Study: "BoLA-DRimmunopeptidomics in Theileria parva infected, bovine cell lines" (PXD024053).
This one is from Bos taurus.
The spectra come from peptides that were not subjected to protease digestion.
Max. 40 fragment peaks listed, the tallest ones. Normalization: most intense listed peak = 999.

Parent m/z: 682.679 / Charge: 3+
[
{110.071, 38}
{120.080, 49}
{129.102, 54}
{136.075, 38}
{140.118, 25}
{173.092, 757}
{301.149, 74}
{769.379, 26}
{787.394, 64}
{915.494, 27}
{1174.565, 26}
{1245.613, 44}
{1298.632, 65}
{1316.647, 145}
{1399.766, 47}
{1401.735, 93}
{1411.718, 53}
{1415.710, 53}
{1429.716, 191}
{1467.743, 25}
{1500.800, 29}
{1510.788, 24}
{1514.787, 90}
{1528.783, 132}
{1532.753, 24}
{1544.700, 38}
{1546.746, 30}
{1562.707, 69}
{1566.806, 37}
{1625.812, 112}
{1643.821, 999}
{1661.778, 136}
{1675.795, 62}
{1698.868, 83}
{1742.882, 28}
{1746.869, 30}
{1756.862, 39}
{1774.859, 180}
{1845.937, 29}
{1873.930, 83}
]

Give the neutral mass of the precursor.
2045.015 Da, found by subtracting 1.00728 from the m/z and multiplying the difference by 3.

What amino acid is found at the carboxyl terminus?
Glycine, written G.

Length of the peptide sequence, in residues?
It contains 20 residues.

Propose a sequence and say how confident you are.
EDGPKFLKSGDAAIVDMVPG [99%]

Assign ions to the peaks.
y2 = 173.092; b7 = 787.394; b8 = 915.494; b11 = 1174.565; b12 = 1245.613; b13 = 1316.647; b14 = 1429.716; b15 = 1528.783; b16 = 1643.821; b17 = 1774.859; b18 = 1873.930; b7-18 = 769.379; b13-18 = 1298.632; b14-18 = 1411.718; b15-18 = 1510.788; b16-18 = 1625.812; b17-18 = 1756.862; a14 = 1401.735; a15 = 1500.800; a17 = 1746.869; a18 = 1845.937; immonium F = 120.080

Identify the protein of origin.
Elongation factor 1-alpha 1 (EEF1A1, P68103), residues 388 to 407; the same sequence is also encoded elsewhere (other genes: 4).

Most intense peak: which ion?
The peak at m/z 1643.821 is b16: the first 16 residues (EDGPKFLKSGDAAIVD), charge 1+.

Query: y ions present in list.
y2.